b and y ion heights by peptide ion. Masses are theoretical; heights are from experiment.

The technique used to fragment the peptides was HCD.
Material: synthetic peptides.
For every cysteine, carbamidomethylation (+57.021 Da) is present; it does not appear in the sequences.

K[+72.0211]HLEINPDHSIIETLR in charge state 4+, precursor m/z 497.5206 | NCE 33
(175.119 34) <y1>
(226.137 1) <b3²⁺>
(288.203 14) <y2>
(290.658 9) <b4²⁺>
(316.192 3) <y5²⁺>
(338.182 84) <b2>
(389.251 49) <y3>
(394.216 1) <y10³⁺>
(404.222 2) <b6²⁺>
(451.266 50) <b3>
(484.780 30) <y8²⁺>
(518.293 75) <y4>
(542.293 10) <y9²⁺>
(578.791 12) <b9²⁺>
(580.309 100) <b4>
(590.820 42) <y10²⁺>
(622.307 22) <b10²⁺>
(631.377 45) <y5>
(647.841 10) <y11²⁺>
(678.849 4) <b11²⁺>
(693.393 32) <b5>
(704.383 1) <y12²⁺>
(735.391 1) <b12²⁺>
(744.461 25) <y6>
(807.436 11) <b6>
(831.493 51) <y7>
(968.552 22) <y8>
(1019.516 9) <b8>
(1083.579 7) <y9>

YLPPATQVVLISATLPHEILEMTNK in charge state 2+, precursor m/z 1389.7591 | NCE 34
(261.156 7) <y2>
(277.155 15) <b2>
(362.203 10) <y3>
(493.244 17) <y4>
(622.286 16) <y5>
(643.345 3) <b6>
(735.371 25) <y6>
(771.404 9) <b7>
(848.455 14) <y7>
(870.472 16) <b8>
(969.540 17) <b9>
(977.497 12) <y8>
(1082.625 14) <b10>
(1114.556 8) <y9>
(1195.708 5) <b11>
(1203.159 4) <y22²⁺>
(1211.609 100) <y10>
(1251.685 63) <y23²⁺>
(1324.693 19) <y11>
(1425.741 19) <y12>
(1496.778 21) <y13>
(1583.810 64) <y14>
(1696.894 32) <y15>
(1809.978 24) <y16>
(1909.046 20) <y17>

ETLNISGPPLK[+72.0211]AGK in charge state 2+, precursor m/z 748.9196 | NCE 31
(147.113 33) <y1>
(204.134 71) <y2>
(231.098 18) <b2>
(275.171 19) <y3>
(344.182 11) <b3>
(458.225 25) <b4>
(463.769 2) <y9²⁺>
(475.287 15) <y4>
(571.309 11) <b5>
(611.838 3) <b11²⁺>
(647.356 9) <b12²⁺>
(658.341 2) <b6>
(684.398 1) <y13²⁺>
(685.424 4) <y6>
(782.477 30) <y7>
(839.499 24) <y8>
(926.531 100) <y9>
(1039.615 20) <y10>
(1153.658 18) <y11>

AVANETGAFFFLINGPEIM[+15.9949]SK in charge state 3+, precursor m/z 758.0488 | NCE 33
(147.113 7) <y1>
(171.113 33) <b2>
(234.145 16) <y2>
(242.150 9) <b3>
(312.157 1) <y5²⁺>
(356.193 6) <b4>
(360.683 14) <y6²⁺>
(381.180 48) <y3>
(389.194 5) <y7²⁺>
(446.216 1) <y8²⁺>
(485.235 11) <b5>
(494.264 28) <y4>
(559.300 2) <y10²⁺>
(586.283 3) <b6>
(623.307 8) <y5>
(643.305 6) <b7>
(714.342 11) <b8>
(720.360 46) <y6>
(777.381 79) <y7>
(861.410 36) <b9>
(891.424 100) <y8>
(1004.508 39) <y9>
(1008.479 39) <b10>
(1117.592 15) <y10>
(1155.547 18) <b11>
(1264.661 7) <y11>
(1268.631 5) <b12>
(1411.729 3) <y12>
(1558.797 1) <y13>

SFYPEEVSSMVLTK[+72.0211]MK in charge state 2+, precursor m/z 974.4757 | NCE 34
(147.113 25) <y1>
(235.108 53) <b2>
(278.153 16) <y2>
(478.269 43) <y3>
(579.317 46) <y4>
(692.401 43) <y5>
(775.894 6) <y13²⁺>
(791.470 27) <y6>
(857.426 10) <y14²⁺>
(922.510 18) <y7>
(1009.542 37) <y8>
(1096.574 100) <y9>
(1195.642 47) <y10>
(1324.685 35) <y11>
(1453.728 19) <y12>
(1550.780 54) <y13>

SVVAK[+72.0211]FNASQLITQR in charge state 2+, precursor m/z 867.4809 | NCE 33
(175.119 15) <y1>
(187.108 31) <b2>
(286.176 26) <b3>
(303.178 6) <y2>
(357.213 11) <b4>
(404.225 38) <y3>
(517.309 17) <y4>
(557.329 5) <b5>
(630.393 10) <y5>
(704.398 1) <b6>
(758.452 11) <y6>
(845.484 31) <y7>
(889.478 2) <b8>
(916.521 26) <y8>
(1030.564 64) <y9>
(1177.632 100) <y10>
(1217.652 2) <b11>
(1377.749 30) <y11>
(1448.786 27) <y12>
(1547.854 8) <y13>

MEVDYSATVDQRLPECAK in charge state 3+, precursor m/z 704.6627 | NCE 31
(147.113 28) <y1>
(218.150 9) <y2>
(254.115 1) <y4²⁺>
(261.090 100) <b2>
(360.159 8) <b3>
(378.181 19) <y3>
(437.234 2) <y7²⁺>
(475.186 7) <b4>
(501.263 22) <y8²⁺>
(507.223 3) <y4>
(558.777 2) <y9²⁺>
(604.276 19) <y5>
(608.311 2) <y10²⁺>
(638.249 2) <b5>
(658.835 10) <y11²⁺>
(694.354 19) <y12²⁺>
(717.360 3) <y6>
(737.870 49) <y13²⁺>
(819.401 35) <y14²⁺>
(867.904 3) <b15²⁺>
(873.461 13) <y7>
(876.915 37) <y15²⁺>
(926.449 25) <y16²⁺>
(990.970 4) <y17²⁺>
(1001.520 21) <y8>
(1116.547 5) <y9>
(1215.615 3) <y10>
(1316.663 3) <y11>
(1387.700 1) <y12>
(1474.732 4) <y13>

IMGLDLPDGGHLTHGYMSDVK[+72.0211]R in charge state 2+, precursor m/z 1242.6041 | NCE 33
(175.119 40) <y1>
(245.132 19) <b2>
(302.153 40) <b3>
(375.235 12) <y2>
(474.303 70) <y3>
(530.264 35) <b5>
(589.330 12) <y4>
(676.362 9) <y5>
(807.403 17) <y6>
(815.394 53) <y14²⁺>
(921.434 83) <y16²⁺>
(969.471 23) <b10>
(970.466 21) <y7>
(977.976 42) <y17²⁺>
(1027.488 100) <y8>
(1035.489 8) <y18²⁺>
(1106.530 17) <b11>
(1164.547 68) <y9>
(1219.614 13) <b12>
(1265.594 63) <y10>
(1378.678 55) <y11>
(1457.721 14) <b14>
(1515.737 12) <y12>
(1572.759 9) <y13>
(1629.780 37) <y14>
(1841.860 53) <y16>

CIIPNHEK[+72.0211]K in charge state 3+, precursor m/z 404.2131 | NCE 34
(147.113 29) <y1>
(307.169 17) <y4²⁺>
(347.229 51) <y2>
(364.190 15) <y5²⁺>
(412.717 100) <y6²⁺>
(469.259 7) <y7²⁺>
(476.271 21) <y3>
(613.330 41) <y4>
(727.373 28) <y5>
(824.426 44) <y6>

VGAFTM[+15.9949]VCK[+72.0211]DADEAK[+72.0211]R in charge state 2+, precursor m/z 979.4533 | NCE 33
(157.097 37) <b2>
(175.119 80) <y1>
(228.134 63) <b3>
(375.203 6) <b4>
(375.235 15) <y2>
(446.272 38) <y3>
(476.250 7) <b5>
(575.315 67) <y4>
(623.286 25) <b6>
(634.786 5) <b11²⁺>
(690.342 37) <y5>
(722.354 7) <b7>
(761.379 87) <y6>
(876.406 96) <y7>
(1076.522 100) <y8>